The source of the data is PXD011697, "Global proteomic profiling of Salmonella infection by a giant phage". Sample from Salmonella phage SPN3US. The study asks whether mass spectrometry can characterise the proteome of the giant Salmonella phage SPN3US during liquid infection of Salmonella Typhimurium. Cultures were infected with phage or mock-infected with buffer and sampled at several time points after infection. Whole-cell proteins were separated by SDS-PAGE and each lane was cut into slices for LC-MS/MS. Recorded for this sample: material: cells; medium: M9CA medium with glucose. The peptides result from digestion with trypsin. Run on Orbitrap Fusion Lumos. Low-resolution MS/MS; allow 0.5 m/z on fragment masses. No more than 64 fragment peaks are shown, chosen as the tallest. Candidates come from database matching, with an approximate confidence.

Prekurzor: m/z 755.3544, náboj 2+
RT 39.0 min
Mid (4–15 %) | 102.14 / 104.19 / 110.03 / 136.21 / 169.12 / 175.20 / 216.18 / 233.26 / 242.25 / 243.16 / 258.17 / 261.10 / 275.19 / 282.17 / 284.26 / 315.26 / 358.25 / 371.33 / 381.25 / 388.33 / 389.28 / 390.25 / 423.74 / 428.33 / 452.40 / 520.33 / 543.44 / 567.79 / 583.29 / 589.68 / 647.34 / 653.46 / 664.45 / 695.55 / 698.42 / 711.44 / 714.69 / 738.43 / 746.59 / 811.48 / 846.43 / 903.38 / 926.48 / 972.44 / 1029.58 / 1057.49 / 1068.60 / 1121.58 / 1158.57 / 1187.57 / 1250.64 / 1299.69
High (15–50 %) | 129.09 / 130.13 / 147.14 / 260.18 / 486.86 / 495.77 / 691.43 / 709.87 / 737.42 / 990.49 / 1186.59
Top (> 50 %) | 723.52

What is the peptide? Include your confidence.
{"M[Oxidation]IDRDQAGSMELK": "99%"}

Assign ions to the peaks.
y1 +K at 147.14, y2 +L at 260.18, y3 +E at 389.28, y4 +M at 520.33, y6 +GS at 664.45, y10(2+) at 567.79, b8 at 903.38, b9 +S at 990.49, b9(2+) at 495.77, b10 +M at 1121.58, b11 +E at 1250.64, y1-H2O at 129.09, y2-H2O at 242.25, y3-H2O at 371.33, b3-H2O at 358.25, b9-H2O at 972.44, a2 at 233.26, parent-H2O(2+) at 746.59, immonium M at 104.19

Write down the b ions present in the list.
b8, b9, b10 and b11.

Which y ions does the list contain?
y1, y2, y3, y4, y6 and y10.

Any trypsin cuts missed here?
1, namely after R4.

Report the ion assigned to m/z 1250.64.
m/z 1250.64: b11, the first 11 residues (MIDRDQAGSME), charge 1+.